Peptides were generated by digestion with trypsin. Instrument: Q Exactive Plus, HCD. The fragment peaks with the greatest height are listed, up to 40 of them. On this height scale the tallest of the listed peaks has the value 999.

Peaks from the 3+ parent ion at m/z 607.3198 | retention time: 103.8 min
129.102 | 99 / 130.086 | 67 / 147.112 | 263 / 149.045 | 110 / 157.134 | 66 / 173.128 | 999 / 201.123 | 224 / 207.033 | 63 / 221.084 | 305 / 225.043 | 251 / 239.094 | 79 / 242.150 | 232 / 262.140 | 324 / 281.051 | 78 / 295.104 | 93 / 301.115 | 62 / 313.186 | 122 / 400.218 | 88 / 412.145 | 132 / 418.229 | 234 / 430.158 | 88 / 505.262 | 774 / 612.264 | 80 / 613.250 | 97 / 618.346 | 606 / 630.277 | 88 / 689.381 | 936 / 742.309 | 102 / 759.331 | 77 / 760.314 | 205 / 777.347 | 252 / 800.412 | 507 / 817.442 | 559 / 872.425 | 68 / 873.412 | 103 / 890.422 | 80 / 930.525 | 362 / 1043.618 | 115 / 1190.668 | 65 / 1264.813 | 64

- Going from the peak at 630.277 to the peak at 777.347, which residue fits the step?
  Observed difference: 147.070. Matching residue: phenylalanine (F). Residue mass: 147.068.

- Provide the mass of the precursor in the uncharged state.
  (m/z − 1.00728) × 3 = 1818.938 Da.

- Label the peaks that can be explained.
  147.112 is y1; 262.140 is y2; 418.229 is y4; 505.262 is y5; 618.346 is y6; 689.381 is y7; 817.442 is y8; 930.525 is y9; 1043.618 is y10; 1190.668 is y11; 201.123 is b2; 630.277 is b6; 777.347 is b7; 890.422 is b8; 129.102 is y1-H2O; 130.086 is y1-NH3; 400.218 is y4-H2O; 800.412 is y8-NH3; 612.264 is b6-H2O; 613.250 is b6-NH3; 759.331 is b7-H2O; 760.314 is b7-NH3; 872.425 is b8-H2O; 173.128 is a2; 242.150 is int LQ; 301.115 is int DNA; 313.186 is int LQA; 430.158 is int EDNA

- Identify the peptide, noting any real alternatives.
  TVEDNAFLLQAISGVDK
Conf.: confident

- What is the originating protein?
  Glutamyl-tRNA(Gln) amidotransferase subunit A (gatA, O06491, Bacillus subtilis), residues 219 to 235.

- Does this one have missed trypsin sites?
  No.

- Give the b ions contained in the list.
  b2, b6, b7 and b8.

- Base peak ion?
  m/z 173.128 is labelled a2, which refers to the first 2 residues (TV), charge 1+, minus CO.